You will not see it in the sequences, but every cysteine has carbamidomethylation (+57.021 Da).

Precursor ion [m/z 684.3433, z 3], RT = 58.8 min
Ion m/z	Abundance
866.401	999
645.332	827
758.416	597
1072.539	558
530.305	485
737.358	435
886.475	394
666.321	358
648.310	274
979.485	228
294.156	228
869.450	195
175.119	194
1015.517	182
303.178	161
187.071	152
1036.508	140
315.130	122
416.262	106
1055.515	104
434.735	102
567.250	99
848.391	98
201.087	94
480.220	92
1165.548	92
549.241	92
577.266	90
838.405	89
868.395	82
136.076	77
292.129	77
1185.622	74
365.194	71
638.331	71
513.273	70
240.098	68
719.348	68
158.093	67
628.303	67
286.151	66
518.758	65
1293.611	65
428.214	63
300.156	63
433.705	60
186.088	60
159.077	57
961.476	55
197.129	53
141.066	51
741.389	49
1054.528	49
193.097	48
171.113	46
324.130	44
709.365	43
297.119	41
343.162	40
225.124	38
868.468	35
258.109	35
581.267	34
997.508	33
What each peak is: 175.119: y1, 303.178: y2, 416.262: y3, 530.305: y4, 645.332: y5, 758.416: y6, 886.475: y7, 1015.517: y8, 1072.539: y9, 1185.622: y10, 294.156: b2, 365.194: b3, 480.220: b4, 567.250: b5, 666.321: b6, 737.358: b7, 866.401: b8, 433.705: b8(2+), 979.485: b9, 1036.508: b10, 518.758: b10(2+), 1165.548: b11, 1293.611: b12, 158.093: y1-17, 286.151: y2-17, 513.273: y4-17, 628.303: y5-17, 741.389: y6-17, 868.468: y7-18, 869.450: y7-17, 434.735: y7-18(2+), 997.508: y8-18, 1054.528: y9-18, 1055.515: y9-17, 549.241: b5-18, 648.310: b6-18, 719.348: b7-18, 848.391: b8-18, 961.476: b9-18, 638.331: a6, 709.365: a7, 838.405: a8, 159.077: int AD-28, 171.113: int VA, 187.071: int AD, 201.087: int AE, 240.098: int EQ-18, 258.109: int EQ, 297.119: int GEQ-18, 300.156: int VAE, 315.130: int GEQ, 324.130: int HAD, 343.162: int IDN, 428.214: int LGEQ
Suggested sequence: K(fo)HADSVAELGEQIDNLQR, probability 75% / (fo)-KHADSVAELGEQIDNLQR, probability 15%
These differ only in where the modification sits.
Precursor neutral mass: 2050.008 Da

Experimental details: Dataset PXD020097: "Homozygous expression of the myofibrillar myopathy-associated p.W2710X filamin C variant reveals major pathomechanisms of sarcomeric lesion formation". The sample material stems from Mus musculus. Recorded for this sample: material: soleus muscle fiber sarcoplasm, laser-microdissected; extract: tryptic digest. Protease used: trypsin. Instrument: Q Exactive.